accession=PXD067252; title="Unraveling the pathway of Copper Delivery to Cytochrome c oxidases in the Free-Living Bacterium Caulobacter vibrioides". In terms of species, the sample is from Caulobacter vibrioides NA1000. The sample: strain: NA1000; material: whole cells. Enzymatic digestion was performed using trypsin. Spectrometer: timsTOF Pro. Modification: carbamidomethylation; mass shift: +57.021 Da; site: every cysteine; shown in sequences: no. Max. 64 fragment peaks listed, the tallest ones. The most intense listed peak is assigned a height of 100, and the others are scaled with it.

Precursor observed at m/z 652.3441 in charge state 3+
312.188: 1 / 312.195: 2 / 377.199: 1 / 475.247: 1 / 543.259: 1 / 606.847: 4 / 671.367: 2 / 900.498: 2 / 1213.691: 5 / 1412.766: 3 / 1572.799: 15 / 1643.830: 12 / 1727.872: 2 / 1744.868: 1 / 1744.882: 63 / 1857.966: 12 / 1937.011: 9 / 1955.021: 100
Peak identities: 377.199 [y3+], 900.498 [y8+], 606.847 [y11++], 671.367 [y12++], 1412.766 [y13+], 1572.799 [y14+], 1643.830 [y15+], 1744.882 [y16+], 1857.966 [y17+], 312.195 [b3+], 543.259 [b5+], 1955.021 [p+]
Sequence: PITACAEGVRPAILEAMR
Probability: 99%
PTMs: only the fixed ones | Monoisotopic mass: 1954.0128 Da | Error: -1.2 ppm | Intensity explained: 92% | Bonds covered: 9 of 17 | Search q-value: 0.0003 | Neutral mass: 1954.010 Da | Peptide ends: one end was not made by the enzyme